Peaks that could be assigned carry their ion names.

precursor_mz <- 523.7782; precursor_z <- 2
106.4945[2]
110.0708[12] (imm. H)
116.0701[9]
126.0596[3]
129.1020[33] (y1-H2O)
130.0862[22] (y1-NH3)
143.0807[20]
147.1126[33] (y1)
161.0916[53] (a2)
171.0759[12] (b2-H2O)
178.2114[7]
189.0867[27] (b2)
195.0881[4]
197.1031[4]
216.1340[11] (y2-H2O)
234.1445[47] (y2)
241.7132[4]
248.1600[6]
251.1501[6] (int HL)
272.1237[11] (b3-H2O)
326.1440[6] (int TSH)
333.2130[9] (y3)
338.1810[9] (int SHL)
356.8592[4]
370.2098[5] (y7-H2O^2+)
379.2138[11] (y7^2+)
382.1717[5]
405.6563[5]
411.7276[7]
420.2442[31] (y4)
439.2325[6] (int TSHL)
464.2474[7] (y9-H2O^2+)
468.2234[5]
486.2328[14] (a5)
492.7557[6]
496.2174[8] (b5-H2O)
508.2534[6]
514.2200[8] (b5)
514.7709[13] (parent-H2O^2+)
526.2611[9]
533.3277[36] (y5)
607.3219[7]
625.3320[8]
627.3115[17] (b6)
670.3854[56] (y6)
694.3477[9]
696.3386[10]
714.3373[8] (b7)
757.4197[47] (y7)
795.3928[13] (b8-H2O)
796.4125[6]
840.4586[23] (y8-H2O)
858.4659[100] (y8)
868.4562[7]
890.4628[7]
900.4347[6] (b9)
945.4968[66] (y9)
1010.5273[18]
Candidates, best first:
#1 TSTSHLSVSK: 99%
Mods: none
Calculated mass: 1045.5404 Da
Precursor mass error: +1.4 ppm
Explained intensity: 81%
Neutral mass: 1045.542 Da

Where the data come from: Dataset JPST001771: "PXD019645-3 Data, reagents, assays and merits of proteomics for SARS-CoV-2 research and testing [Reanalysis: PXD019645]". The study provides deep proteomes of cell line models used in SARS-CoV-2 research (Calu-3, Caco-2, ACE2-transfected A549, Vero E6) and follows proteome changes upon SARS-CoV-2 infection of Vero E6 cells. It also builds spectral libraries for DIA and PRM assays of viral proteins. The sample: material: cells. The peptides result from digestion with trypsin. Instrument used: Orbitrap Fusion Lumos.